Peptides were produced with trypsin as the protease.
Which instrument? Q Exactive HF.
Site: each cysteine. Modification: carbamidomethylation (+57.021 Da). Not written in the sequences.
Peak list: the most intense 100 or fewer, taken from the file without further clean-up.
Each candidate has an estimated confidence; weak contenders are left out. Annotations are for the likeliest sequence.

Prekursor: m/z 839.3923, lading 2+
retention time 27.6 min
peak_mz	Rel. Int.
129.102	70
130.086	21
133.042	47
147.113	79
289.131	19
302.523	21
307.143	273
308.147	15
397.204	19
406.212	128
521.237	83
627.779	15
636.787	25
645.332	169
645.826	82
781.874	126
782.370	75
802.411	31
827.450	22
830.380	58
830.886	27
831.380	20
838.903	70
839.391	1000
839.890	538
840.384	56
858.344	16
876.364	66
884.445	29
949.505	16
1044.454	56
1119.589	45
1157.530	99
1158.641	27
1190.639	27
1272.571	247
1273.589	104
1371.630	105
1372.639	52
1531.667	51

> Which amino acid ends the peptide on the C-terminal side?
Lysine [K].

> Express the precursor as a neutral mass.
M = (m/z − 1.00728) × 2 = 1676.770 Da.

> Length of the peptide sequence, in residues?
It contains 15 residues.

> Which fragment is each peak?
- 147.113: y1 +K
- 307.143: y2 +C
- 406.212: y3 +V
- 521.237: y4 +D
- 802.411: y7 +PAI
- 645.332: y11 2+
- 781.874: y14 2+ +TGD
- 876.364: b8
- 1044.454: b10 +PA
- 1157.530: b11 +I
- 1272.571: b12 +D
- 636.787: b12 2+
- 1371.630: b13 +V
- 1531.667: b14 +C
- 129.102: y1-H2O
- 130.086: y1-NH3
- 289.131: y2-H2O
- 858.344: b8-H2O
- 627.779: b12-H2O 2+
- 830.380: prec-H2O 2+
- 839.391: prec 2+
- 397.204: PAID internal
- 133.042: imm(C(cam))
- 308.147: y2 isotope
- 782.370: y14 2+ isotope
- 830.886: prec-H2O 2+ isotope
- 831.380: prec-H2O 2+ 2nd isotope
- 839.890: prec 2+ isotope
- 840.384: prec 2+ 2nd isotope
- 1372.639: b13 isotope

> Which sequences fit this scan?
* DTGDTRETPAIDVCK, probability 0.99